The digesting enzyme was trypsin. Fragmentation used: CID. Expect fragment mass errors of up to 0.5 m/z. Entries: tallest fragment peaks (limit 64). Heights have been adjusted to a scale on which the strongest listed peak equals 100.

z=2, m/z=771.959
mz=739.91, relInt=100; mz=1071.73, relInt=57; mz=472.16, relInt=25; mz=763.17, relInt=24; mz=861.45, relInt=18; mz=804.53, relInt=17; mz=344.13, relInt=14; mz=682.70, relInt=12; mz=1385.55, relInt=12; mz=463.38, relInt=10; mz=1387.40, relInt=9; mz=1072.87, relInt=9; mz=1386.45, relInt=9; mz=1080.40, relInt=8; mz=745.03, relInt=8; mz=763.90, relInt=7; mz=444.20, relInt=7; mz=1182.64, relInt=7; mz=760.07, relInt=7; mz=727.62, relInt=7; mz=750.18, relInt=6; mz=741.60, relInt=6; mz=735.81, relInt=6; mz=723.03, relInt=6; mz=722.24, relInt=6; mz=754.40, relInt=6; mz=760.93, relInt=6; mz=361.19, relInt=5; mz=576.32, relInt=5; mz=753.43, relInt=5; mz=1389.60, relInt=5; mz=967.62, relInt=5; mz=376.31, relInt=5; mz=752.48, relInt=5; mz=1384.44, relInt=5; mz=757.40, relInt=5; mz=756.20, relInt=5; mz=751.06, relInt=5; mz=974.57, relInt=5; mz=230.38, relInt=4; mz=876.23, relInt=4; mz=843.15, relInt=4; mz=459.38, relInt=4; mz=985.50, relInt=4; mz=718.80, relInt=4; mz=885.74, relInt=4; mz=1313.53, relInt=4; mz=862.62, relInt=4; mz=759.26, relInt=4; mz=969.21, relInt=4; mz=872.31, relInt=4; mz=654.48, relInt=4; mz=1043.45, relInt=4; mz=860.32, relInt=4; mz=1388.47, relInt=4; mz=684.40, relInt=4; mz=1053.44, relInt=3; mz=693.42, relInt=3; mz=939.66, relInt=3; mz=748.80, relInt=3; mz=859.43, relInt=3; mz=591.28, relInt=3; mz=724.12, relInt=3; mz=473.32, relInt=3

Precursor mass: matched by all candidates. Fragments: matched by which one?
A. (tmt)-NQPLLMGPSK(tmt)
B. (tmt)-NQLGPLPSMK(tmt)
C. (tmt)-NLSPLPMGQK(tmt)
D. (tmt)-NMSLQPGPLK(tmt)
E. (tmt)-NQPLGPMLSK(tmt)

(tmt)-NQPLGPMLSK(tmt), listed as E. Number of matched b and y ions: 10 for A, 6 for B, 3 for C, 2 for D and 13 for E.

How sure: 99%
Assigned peaks: 344.13 [b1] | 376.31 [y1] | 444.20 [a2] | 463.38 [y2] | 472.16 [b2] | 473.32 [b2 isotope] | 576.32 [y3] | 654.48 [a4] | 682.70 [b4] | 763.17 [precursor-H2O++] | 804.53 [y5] | 861.45 [y6] | 862.62 [y6 isotope] | 967.62 [b7] | 974.57 [y7] | 1071.73 [y8] | 1072.87 [y8 isotope] | 1182.64 [y9-NH3]